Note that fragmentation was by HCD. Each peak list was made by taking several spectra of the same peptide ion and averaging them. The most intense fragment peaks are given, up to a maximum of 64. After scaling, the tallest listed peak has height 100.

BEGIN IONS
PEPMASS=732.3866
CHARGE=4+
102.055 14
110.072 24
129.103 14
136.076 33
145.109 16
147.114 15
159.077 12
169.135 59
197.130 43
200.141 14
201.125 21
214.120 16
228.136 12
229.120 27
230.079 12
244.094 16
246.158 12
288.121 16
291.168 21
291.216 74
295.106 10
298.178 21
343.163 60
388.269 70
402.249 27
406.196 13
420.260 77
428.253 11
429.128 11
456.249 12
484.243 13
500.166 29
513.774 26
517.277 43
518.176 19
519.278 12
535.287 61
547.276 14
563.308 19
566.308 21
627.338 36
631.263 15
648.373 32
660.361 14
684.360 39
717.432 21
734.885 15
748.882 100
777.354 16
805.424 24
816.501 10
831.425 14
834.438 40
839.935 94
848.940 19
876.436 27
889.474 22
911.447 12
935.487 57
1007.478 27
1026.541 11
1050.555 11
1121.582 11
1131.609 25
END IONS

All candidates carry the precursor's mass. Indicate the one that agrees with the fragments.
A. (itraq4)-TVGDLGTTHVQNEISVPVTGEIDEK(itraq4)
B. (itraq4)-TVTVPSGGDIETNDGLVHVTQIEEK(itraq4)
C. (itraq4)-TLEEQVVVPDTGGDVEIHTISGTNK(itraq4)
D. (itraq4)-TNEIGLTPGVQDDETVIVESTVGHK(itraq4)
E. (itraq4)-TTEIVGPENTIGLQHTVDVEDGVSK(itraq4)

(itraq4)-TVGDLGTTHVQNEISVPVTGEIDEK(itraq4), choice A. Tally of matched b and y ions: 20 for A, 3 for B, 3 for C, 2 for D and 2 for E.

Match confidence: near certain
Annotated peaks:
748.88: b13(2+)
839.94: b15-H2O(2+)
420.26: y2
291.22: y1
535.29: y3
343.16: int GDLG
169.14: int VP-CO
935.49: y7
517.28: b4
197.13: int VP
834.44: y6
684.36: b12(2+)
627.34: b11(2+)
648.37: y4
402.25: b3
229.12: int DL
513.77: b9(2+)
1131.61: y9
110.07: imm. H
805.42: b14(2+)
889.47: b8
201.13: int IS
298.18: int PVT
566.31: y9(2+)
563.31: b10(2+)
848.94: b15(2+)
288.12: int TGE
244.09: int NE
145.11: cleaved tag
200.14: int VQ-CO
102.06: imm. E
484.24: int PVTGE
228.14: int VQ
246.16: b1
159.08: int GT
1026.54: b9